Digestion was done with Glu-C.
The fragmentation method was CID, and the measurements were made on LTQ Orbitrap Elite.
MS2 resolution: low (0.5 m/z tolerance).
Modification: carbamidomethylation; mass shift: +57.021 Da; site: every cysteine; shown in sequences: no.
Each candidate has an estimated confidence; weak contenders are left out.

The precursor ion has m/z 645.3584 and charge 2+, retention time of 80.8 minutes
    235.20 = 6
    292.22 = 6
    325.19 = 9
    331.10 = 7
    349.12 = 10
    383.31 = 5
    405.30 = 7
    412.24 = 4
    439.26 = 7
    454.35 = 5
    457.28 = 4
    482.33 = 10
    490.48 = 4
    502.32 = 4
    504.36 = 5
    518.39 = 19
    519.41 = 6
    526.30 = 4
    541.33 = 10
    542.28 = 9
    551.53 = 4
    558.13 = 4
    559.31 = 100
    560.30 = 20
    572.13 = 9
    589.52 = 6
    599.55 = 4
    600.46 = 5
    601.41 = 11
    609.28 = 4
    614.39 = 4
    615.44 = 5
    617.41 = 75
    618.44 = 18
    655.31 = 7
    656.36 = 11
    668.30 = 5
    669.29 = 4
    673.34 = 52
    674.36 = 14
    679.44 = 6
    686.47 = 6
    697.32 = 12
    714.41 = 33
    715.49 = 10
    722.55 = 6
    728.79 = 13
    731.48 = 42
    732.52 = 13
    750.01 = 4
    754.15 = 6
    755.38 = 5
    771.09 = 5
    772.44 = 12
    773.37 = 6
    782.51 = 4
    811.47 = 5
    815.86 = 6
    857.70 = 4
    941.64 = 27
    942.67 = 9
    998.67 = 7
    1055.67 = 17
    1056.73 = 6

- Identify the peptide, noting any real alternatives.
  * YKIIVNPINSE, probability 99%

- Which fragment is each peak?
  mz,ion
235.20,y2
349.12,y3
559.31,y5
673.34,y6
772.44,y7
998.67,y9
292.22,b2
405.30,b3
518.39,b4
617.41,b5
731.48,b6
941.64,b8
1055.67,b9
572.13,b10++
331.10,y3-H2O
541.33,y5-H2O
655.31,y6-H2O
656.36,y6-NH3
600.46,b5-NH3
714.41,b6-NH3
811.47,b7-NH3
519.41,b4 iso1
560.30,y5 iso1
618.44,b5 iso1
674.36,y6 iso1
715.49,b6-NH3 iso1
732.52,b6 iso1
773.37,y7 iso1
942.67,b8 iso1
1056.73,b9 iso1

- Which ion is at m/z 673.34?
  That's y6 at m/z 673.34, in other words the last 6 residues (NPINSE), charge 1+.

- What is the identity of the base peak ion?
  That peak, m/z 559.31, is y5: the last 5 residues (PINSE), charge 1+.